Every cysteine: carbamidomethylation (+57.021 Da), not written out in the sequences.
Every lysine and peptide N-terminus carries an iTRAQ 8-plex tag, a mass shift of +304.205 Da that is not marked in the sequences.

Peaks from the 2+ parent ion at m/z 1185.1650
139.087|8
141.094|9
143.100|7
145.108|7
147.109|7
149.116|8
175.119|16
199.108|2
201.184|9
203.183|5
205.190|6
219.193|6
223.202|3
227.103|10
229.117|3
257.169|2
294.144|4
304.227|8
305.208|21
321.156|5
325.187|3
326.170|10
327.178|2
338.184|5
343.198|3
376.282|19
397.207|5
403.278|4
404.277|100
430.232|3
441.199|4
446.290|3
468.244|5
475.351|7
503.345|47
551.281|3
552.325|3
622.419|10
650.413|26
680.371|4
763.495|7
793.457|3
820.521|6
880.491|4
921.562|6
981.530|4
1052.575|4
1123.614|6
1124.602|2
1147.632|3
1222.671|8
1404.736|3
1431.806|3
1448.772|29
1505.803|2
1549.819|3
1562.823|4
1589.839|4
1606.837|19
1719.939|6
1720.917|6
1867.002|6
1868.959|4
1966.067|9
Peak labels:
y1 +R 175.119
y2 +Y 338.184
y4 +TI 552.325
y5 +Q 680.371
y6 +L 793.457
y7 +S 880.491
y8 +T 981.530
y9 +A 1052.575
y10 +A 1123.614
y11 +V 1222.671
y13 +PE 1448.772
y14 +T 1549.819
y15 +G 1606.837
y16 +L 1719.939
y17 +F 1867.002
y18 +V 1966.067
b1 +V 404.277
b2 +V 503.345
b3 +F 650.413
b4 +L 763.495
b5 +G 820.521
b6 +T 921.562
y2-NH3 321.156
y15-NH3 1589.839
a1 376.282
a2 475.351
a3 622.419
int TP 199.108
int PE 227.103
int EV 229.117
int LQT-H2O 325.187
int PEV 326.170
int LQT 343.198
int PEVA 397.207
int TSLQ 430.232
int PEVAA 468.244
Matches:
#1 VVFLGTPEVAATSLQTIYR (prob. 99%)
Elemental formula: C102[13C]7H177N26[15N]O31; Calculated monoisotopic mass: 2368.3309 Da; Bond coverage: 16 of 18; From protein: Methionyl-tRNA formyltransferase, mitochondrial (PTTT1_LOCUS49950, A0A8J9TYH8); Residues: 4-22; Species: Phaeodactylum tricornutum; Measured neutral mass: 2368.315 Da

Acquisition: Taxonomy: Phaeodactylum tricornutum. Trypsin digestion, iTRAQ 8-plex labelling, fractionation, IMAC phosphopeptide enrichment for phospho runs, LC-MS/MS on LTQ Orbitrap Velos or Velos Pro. Sample details: material: cells. The peptides come from proteins digested with trypsin. The mass spectrometer used for acquisition was LTQ Orbitrap Velos.